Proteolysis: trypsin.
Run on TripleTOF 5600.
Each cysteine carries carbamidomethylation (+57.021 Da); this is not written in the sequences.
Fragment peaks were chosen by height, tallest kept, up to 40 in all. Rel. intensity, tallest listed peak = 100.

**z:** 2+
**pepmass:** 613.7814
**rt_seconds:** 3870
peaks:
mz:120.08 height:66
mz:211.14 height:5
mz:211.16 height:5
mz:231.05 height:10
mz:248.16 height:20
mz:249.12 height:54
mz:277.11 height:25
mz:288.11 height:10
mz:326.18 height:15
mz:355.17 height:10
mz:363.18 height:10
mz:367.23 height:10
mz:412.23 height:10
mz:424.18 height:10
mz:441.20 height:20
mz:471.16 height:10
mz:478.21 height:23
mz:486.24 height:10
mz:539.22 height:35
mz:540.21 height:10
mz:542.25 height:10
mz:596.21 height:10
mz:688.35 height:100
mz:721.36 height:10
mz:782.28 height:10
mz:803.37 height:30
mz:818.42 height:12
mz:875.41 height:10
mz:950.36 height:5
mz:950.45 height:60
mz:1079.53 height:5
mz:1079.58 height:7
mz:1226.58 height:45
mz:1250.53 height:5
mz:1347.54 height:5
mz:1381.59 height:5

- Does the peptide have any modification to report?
  No reportable modification.

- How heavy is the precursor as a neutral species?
  It comes to 1225.548 Da, via (m/z − 1.00728) × 2.

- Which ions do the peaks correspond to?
  120.08 → imm F
248.16 → y2
249.12 → a2
277.11 → b2
424.18 → b3
478.21 → y4
539.22 → b4
688.35 → y6
803.37 → y7
950.45 → y8

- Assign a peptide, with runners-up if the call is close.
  {"FEFDPLDDTK": "confident"}